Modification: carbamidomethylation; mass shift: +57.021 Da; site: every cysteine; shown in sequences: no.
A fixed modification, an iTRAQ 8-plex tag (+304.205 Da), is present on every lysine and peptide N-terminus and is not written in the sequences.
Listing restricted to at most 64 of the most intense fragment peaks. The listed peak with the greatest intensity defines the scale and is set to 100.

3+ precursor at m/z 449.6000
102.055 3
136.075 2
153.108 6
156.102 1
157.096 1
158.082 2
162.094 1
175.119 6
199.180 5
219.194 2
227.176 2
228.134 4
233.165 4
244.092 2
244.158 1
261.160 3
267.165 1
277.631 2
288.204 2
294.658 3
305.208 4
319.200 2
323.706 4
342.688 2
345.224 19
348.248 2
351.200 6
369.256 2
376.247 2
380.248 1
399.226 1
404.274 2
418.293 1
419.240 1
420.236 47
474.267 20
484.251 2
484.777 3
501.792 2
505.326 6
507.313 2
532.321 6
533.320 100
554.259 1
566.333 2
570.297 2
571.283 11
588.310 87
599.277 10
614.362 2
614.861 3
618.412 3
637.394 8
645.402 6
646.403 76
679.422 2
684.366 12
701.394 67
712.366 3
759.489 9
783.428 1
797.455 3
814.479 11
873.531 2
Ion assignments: y1 (175.119), y2 (288.204), y3 (345.224), y4 (474.267), y5 (588.310), y5(2+) (294.658), y6 (701.394), y6(2+) (351.200), y7 (814.479), b1 (420.236), b2 (533.320), b3 (646.403), b4 (759.489), b5 (873.531), y5-18 (570.297), y5-17 (571.283), y6-17 (684.366), y6-17(2+) (342.688), y7-17 (797.455), y7-17(2+) (399.226), a2 (505.326), a3 (618.412), internal IL-28 (199.180), internal IL (227.176), internal LN (228.134), internal NE (244.092), immonium E (102.055)
Peptide call: N[+0.9840]ILLNEGIR
Chance of being right: 99%
Mods: deamidation on N1 | Formula: C52[13C]7H103N16[15N]O18 | Error: -6.7 ppm | Backbone bonds with an ion: 8 of 8 | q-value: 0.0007 | From protein: Photosystem II D2 protein (psbD, A0T097) | Protein positions: 317-325 | Taxon: Phaeodactylum tricornutum | Order not fixed by the main ion series: none

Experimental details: The sample was prepared from Phaeodactylum tricornutum. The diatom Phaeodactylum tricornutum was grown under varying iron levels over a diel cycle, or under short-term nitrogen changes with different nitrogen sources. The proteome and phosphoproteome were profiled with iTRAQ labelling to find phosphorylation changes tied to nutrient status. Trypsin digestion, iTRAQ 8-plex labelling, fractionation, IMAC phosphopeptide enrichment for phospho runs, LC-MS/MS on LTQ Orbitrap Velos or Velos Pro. Conditions of this sample: material: cells. Proteins were cut into peptides with trypsin. Analysis was carried out on LTQ Orbitrap Velos.